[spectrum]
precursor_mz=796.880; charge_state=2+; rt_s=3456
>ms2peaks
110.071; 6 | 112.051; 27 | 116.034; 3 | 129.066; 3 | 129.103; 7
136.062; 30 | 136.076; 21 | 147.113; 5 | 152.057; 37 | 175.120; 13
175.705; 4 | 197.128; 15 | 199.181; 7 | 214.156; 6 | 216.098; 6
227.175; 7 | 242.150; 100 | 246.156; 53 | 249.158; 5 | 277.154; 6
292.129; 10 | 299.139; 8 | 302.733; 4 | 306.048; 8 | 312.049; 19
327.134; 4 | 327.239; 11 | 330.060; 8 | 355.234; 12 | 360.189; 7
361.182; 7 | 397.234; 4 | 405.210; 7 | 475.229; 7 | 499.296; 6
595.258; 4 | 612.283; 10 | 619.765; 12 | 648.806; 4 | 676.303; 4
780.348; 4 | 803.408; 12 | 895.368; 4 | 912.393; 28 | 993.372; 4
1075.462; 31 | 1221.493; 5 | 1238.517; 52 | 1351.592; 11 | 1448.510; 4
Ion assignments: 175.120: y_1 | 246.156: y_2 | 361.182: y_3 | 475.229: y_4 | 612.283: y_5 | 912.393: y_8 | 1075.462: y_9 | 1238.517: y_10 | 619.765: y_10^2 | 1351.592: y_11 | 676.303: y_11^2 | 129.066: b_2 | 242.150: b_3 | 355.234: b_4 | 595.258: y_5-NH3 | 780.348: y_7-NH3 | 895.368: y_8-NH3 | 1221.493: y_10-NH3 | 214.156: a_3 | 327.239: a_4 | 199.181: int LI-CO | 227.175: int LI | 249.158: int IY-CO | 277.154: int IY | 299.139: int YY-CO | 327.134: int YY | 110.071: imm(H) | 136.076: imm(Y)
Best hit: GALIYYDGQHNDAR, 0.99
Formula: C69H101N21O23
Calculated mass: 1591.7379 Da
Cleavages seen: 10 of 13
Taxon: Caenorhabditis elegans
Measured neutral mass: 1591.745 Da
Residues the ladder does not order: G1-A2, D7-Q9

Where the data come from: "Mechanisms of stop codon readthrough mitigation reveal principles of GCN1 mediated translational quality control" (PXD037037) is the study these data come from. The study's record names Caenorhabditis elegans and Homo sapiens. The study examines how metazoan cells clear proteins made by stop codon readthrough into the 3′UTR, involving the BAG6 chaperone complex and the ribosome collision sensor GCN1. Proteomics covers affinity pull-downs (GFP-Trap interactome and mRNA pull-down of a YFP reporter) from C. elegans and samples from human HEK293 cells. Proteolysis: trypsin. Data were collected with HCD fragmentation on Q Exactive HF.